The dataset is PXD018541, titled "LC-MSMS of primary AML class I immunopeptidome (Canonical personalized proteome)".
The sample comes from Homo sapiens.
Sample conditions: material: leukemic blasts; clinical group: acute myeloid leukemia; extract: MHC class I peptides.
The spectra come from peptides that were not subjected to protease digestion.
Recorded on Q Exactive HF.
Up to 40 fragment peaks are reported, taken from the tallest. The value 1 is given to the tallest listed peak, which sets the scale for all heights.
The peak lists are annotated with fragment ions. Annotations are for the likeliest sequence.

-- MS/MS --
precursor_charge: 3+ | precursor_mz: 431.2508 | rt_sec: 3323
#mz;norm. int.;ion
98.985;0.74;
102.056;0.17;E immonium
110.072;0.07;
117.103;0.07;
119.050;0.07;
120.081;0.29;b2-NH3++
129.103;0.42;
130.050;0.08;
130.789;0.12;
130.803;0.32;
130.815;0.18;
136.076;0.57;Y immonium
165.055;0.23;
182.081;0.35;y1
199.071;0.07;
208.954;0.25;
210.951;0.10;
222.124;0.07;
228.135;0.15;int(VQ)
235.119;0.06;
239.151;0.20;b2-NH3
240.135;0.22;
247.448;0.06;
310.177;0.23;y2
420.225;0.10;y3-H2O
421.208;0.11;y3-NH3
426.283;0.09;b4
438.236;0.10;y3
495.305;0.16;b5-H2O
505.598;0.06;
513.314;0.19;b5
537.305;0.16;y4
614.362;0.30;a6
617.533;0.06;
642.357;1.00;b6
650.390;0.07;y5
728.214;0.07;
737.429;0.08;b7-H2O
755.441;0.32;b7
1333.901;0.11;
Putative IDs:
- RVIGSELVQKY	0.99
Mods: none
Monoisotopic mass: 1290.7296 Da
Precursor mass error: +0.8 ppm
Bonds covered: 7 of 10
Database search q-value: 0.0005
Protein match: 26S proteasome regulatory subunit 7 (PSMC2, P35998)
Residues: 239-249
Order taken from the database: R1-G4